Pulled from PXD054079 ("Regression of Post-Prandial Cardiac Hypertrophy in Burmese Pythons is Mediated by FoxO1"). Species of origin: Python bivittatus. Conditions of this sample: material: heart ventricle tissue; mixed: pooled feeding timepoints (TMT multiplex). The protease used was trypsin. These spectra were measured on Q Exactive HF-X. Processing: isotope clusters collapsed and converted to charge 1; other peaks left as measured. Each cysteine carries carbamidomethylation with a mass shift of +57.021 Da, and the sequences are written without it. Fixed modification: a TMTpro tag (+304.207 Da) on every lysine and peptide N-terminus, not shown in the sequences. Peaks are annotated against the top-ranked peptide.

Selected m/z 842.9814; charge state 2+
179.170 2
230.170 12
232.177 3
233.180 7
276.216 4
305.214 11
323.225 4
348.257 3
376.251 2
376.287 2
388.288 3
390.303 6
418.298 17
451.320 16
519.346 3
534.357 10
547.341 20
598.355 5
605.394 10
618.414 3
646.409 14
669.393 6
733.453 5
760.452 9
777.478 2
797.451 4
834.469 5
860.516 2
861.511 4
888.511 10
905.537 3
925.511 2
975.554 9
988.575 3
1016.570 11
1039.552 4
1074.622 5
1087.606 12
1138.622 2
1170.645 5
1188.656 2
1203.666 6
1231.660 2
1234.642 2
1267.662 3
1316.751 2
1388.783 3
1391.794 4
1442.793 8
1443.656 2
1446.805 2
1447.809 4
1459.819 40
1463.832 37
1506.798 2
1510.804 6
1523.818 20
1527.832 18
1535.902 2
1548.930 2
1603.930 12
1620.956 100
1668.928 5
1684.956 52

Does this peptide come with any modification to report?
Yes. Present: oxidation on M8.

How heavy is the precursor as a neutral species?
M = (m/z − 1.00728) × 2 = 1683.948 Da.

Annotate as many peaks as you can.
451.320,y1
598.355,y2
669.393,y3
797.451,y4
925.511,y5
1039.552,y6
1138.622,y7
1267.662,y8
418.298,b1
547.341,b2
646.409,b3
760.452,b4
888.511,b5
1016.570,b6
1087.606,b7
1234.642,b8
534.357,y2-CH4SO
605.394,y3-CH4SO
733.453,y4-CH4SO
861.511,y5-CH4SO
975.554,y6-CH4SO
1074.622,y7-CH4SO
1203.666,y8-CH4SO
1170.645,b8-CH4SO
390.303,a1
519.346,a2
618.414,a3
860.516,a5
988.575,a6
834.469,precursor-NH3^2+
1684.956,precursor
305.214,cleaved tag

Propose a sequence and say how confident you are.
LEVNQQAM[Oxidation]K
Assignment confidence: 99%
Alternatives: none